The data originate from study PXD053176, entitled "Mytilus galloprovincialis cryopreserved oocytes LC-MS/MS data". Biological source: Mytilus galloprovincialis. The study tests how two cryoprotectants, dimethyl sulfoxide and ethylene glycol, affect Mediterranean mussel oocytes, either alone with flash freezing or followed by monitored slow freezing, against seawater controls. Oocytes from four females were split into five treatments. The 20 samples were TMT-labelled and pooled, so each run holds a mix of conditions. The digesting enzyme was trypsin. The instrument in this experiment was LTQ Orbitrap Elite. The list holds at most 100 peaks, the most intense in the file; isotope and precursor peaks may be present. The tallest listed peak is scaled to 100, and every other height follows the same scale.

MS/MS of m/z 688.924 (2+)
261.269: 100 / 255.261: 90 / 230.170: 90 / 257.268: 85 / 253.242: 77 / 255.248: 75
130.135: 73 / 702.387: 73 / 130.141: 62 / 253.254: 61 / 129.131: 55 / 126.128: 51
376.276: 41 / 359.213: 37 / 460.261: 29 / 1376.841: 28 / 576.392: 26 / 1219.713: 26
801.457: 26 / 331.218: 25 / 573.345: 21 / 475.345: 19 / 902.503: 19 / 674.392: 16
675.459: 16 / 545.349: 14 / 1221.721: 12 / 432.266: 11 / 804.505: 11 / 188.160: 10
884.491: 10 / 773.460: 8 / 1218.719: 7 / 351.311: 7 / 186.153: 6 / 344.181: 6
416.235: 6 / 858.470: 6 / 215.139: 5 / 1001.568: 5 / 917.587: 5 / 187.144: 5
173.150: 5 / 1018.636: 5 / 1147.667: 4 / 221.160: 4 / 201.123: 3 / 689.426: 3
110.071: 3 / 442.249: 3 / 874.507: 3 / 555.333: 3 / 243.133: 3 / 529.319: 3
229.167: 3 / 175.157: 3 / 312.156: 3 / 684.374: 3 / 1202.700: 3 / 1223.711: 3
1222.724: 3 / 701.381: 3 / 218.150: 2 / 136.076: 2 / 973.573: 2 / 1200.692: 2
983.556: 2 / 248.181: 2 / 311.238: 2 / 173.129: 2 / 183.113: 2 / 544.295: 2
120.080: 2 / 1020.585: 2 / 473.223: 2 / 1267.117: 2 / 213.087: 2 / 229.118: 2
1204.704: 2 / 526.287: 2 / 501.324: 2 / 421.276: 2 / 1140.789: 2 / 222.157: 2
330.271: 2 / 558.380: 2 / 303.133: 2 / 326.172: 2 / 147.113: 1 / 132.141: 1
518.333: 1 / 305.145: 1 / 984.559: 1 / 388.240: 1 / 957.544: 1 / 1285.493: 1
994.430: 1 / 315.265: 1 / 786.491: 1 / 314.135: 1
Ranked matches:
* (+229.16)-ETLEVTVK(+229.16) [0.99]
PTMs: a TMT 6/10/11-plex tag on the N-terminus and a TMT 6/10/11-plex tag on K8
Formula: C56[13C]8H111N11[15N]2O19
Share of listed intensity explained: 54%
Bonds covered: 7 of 7
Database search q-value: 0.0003
From protein: Glucosidase 2 subunit beta (MGAL_10B008376, A0A8B6BHJ8)
Location: 176-183
Protein's organism: Mytilus galloprovincialis
Observed mass: 1375.833 Da
Fragment matches:
mz,ion
230.170,intact tag
130.135,reporter ion
702.387,b4
130.141,reporter ion
129.131,reporter ion
126.128,reporter ion
376.276,y1
359.213,b1
460.261,b2
1376.841,precursor
576.392,y3
801.457,b5
331.218,a1
573.345,b3
475.345,y2
902.503,b6
674.392,a4
675.459,y4
545.349,a3
432.266,a2
804.505,y5
884.491,b6-H2O
773.460,a5
344.181,int TLE
1001.568,b7
917.587,y6
1018.636,y7
442.249,b2-H2O
874.507,a6
555.333,b3-H2O
684.374,b4-H2O
973.573,a7
983.556,b7-H2O
558.380,y3-H2O
326.172,int TLE-H2O
984.559,b7-H2O isotope
786.491,y5-H2O